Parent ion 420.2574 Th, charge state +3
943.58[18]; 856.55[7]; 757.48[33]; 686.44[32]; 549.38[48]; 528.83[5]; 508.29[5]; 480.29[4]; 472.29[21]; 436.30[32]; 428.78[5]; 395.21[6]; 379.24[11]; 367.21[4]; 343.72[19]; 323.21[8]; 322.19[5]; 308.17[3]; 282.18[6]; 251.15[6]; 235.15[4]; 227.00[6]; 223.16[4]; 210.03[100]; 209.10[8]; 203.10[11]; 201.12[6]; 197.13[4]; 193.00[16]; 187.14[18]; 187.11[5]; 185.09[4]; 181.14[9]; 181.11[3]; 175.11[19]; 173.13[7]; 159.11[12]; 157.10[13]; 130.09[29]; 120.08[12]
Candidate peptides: {"TTISVAHLLAAR(+6.02)": "99%"}
Chemical formula: C49[13C]6H97N17O16
Monoisotopic mass: 1257.7500 Da
Mass error: +0.3 ppm
Intensity explained: 62%
Backbone bonds with an ion: 9 of 11
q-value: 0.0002
From protein: Protein FAM98A (FAM98A, Q8NCA5)
Position in protein: 261-272
Peak annotations: y1 (181.14), y3 (323.21), y4 (436.30), y5 (549.38), y6 (686.44), y6(2+) (343.72), y7 (757.48), y7(2+) (379.24), y8 (856.55), y8(2+) (428.78), y9 (943.58), y9(2+) (472.29), y10(2+) (528.83), b2 (203.10), y2-17 (235.15), b2-18 (185.09), a2 (175.11), internal-SV-28 (159.11), internal-IS-28 (173.13), internal-AH-28 (181.11), internal-SV (187.11), internal-IS (201.12), internal-AH (209.10), internal-HL-28 (223.16), internal-HL (251.15), internal-VAH (308.17), internal-AHL (322.19), internal-SVAH (395.21)

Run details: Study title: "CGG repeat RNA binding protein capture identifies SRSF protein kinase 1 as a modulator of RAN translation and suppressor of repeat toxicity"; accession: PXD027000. The sample was prepared from Homo sapiens. Proteolysis was carried out with trypsin. Instrument used: Orbitrap Fusion. Fragmentation used: HCD.